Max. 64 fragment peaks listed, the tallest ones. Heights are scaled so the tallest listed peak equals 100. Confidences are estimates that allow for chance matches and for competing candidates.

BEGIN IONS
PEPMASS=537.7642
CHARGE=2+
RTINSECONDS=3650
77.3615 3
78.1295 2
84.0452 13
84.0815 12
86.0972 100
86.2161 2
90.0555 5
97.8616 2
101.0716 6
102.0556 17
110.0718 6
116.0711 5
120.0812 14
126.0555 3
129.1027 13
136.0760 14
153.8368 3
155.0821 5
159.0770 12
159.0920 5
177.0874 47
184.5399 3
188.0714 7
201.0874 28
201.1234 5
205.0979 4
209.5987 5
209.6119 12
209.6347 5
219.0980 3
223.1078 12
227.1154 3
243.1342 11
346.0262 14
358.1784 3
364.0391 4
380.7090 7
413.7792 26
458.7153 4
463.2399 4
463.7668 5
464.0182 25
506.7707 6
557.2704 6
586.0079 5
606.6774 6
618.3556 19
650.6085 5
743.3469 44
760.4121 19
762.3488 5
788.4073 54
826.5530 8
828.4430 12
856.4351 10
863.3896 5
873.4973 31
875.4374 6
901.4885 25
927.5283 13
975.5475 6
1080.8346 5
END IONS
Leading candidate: AERAEWIEA [confident]
Formula: C47H71N13O16 | Precursor error: -0.3 ppm | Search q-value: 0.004 | Taxon: Homo sapiens | Measured neutral mass: 1073.514 Da
Peak identities:
ion	m/z
imm. E-18	84.05
imm. L/I	86.10
y1	90.06
imm. E	102.06
imm. W	159.09
b2	201.09
y2	219.10
b5	557.27
b6	743.35
a7	828.44
b7	856.44

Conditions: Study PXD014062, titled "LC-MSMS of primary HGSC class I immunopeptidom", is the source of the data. The sample material stems from Homo sapiens. The sample: material: ovarian tumor tissue; clinical group: high-grade serous ovarian carcinoma; extract: MHC class I immunoprecipitated peptides (W6/32). Digestion enzyme: none used. Mass spectrometer: Q Exactive HF.